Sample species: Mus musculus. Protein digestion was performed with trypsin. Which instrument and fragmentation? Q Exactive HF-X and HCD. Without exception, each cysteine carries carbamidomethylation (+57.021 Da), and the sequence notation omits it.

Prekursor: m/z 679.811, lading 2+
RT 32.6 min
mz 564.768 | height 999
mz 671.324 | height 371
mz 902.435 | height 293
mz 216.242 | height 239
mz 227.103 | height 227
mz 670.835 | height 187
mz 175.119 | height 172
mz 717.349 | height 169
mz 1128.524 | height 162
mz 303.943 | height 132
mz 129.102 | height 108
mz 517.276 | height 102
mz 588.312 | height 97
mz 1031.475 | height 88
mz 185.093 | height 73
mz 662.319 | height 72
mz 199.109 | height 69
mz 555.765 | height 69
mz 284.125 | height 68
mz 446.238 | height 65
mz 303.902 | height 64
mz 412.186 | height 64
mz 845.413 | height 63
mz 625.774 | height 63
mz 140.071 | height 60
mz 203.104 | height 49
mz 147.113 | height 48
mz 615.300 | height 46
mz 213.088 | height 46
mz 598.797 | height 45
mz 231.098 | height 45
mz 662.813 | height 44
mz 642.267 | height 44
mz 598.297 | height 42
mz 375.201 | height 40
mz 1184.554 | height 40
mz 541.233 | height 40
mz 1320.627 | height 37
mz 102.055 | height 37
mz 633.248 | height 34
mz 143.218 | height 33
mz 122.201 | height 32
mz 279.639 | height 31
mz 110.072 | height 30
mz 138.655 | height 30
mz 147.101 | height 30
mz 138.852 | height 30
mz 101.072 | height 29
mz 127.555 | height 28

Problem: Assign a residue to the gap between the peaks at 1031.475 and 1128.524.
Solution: The separation is 97.049, consistent with proline (P) at residue mass 97.053.

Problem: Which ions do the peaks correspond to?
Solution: 101.072 -> Q immonium, 102.055 -> a1, 175.119 -> y1, 199.109 -> TP internal, 203.104 -> a2, 213.088 -> b2-H2O, 227.103 -> PE internal, 231.098 -> b2, 284.125 -> PEG internal, 375.201 -> y3, 412.186 -> PEGQ internal, 446.238 -> y4, 517.276 -> y5, 555.765 -> y11-H2O(2+), 564.768 -> y11(2+), 588.312 -> y6, 615.300 -> y12(2+), 642.267 -> b6, 717.349 -> y7, 845.413 -> y8, 902.435 -> y9, 1031.475 -> y10, 1128.524 -> y11

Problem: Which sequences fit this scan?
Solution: ETPEGQEAAAAER
ID confidence: firm, 99%